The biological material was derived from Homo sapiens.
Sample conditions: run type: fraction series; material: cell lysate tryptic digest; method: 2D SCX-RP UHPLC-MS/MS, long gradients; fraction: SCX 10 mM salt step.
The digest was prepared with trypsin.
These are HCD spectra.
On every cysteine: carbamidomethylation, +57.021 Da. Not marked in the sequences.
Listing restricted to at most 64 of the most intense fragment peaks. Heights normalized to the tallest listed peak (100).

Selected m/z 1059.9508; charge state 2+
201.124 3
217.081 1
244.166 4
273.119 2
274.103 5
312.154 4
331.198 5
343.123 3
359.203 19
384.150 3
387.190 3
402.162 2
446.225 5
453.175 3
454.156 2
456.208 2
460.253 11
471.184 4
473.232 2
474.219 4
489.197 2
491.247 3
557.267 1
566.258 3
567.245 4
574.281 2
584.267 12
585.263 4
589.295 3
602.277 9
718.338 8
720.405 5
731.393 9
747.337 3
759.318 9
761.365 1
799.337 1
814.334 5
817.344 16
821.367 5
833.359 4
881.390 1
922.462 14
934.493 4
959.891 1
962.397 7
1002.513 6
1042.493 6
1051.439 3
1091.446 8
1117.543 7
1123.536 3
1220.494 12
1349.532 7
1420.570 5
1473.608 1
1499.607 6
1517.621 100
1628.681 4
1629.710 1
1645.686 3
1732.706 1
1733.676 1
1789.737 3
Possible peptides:
#1 LSEGSQPAEEEEDQ(+0.98)ETPSR [very strong, 99%]
PTMs: deamidation on Q14
Monoisotopic mass: 2117.8873 Da
Explained intensity: 67%
Residues the ladder does not order: L1-S2, P17-R19
Matched peaks: y13 (1517.62) | y3 (359.20) | y10 (1220.49) | b6-H2O (584.27) | y4 (460.25) | y13²⁺ (759.32) | b6 (602.28) | y9 (1091.45) | y6 (718.34) | y11 (1349.53) | y8 (962.40) | y13-H2O (1499.61) | y14-H2O²⁺ (814.33) | y12 (1420.57) | int SEG (274.10) | a5 (446.23) | y7 (833.36) | b5 (474.22) | b3-H2O (312.15) | y5 (589.30) | y16 (1789.74) | precursor-NH3²⁺ (1051.44) | b4 (387.19) | y14 (1645.69) | b2 (201.12) | int GSQ (273.12) | b5-H2O (456.21) | int EGSQ (402.16) | a6 (574.28) | b9-H2O (881.39) | y15 (1732.71) | y17²⁺ (959.89) | int SE (217.08)